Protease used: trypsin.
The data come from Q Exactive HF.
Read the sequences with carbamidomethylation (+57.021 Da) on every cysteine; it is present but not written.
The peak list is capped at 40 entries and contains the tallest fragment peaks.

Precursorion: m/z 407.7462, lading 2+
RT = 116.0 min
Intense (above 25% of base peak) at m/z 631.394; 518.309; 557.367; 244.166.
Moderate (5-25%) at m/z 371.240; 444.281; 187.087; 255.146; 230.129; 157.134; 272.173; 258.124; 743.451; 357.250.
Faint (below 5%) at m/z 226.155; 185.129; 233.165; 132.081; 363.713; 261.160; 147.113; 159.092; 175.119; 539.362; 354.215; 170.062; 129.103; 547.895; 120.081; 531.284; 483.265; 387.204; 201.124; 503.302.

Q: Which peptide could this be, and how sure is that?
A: AWISLPK - 0.99

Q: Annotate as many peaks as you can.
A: y1 +K = 147.113 | y2 +P = 244.166 | y3 +L = 357.250 | y4 +S = 444.281 | y5 +I = 557.367 | y6 +W = 743.451 | b2 +AW = 258.124 | y1-H2O = 129.103 | y2-H2O = 226.155 | y5-H2O = 539.362 | y6-NH3 2+ = 363.713 | a2 = 230.129 | internal WIS = 387.204 | imm(W) = 159.092

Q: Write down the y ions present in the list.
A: y1, y2, y3, y4, y5 and y6.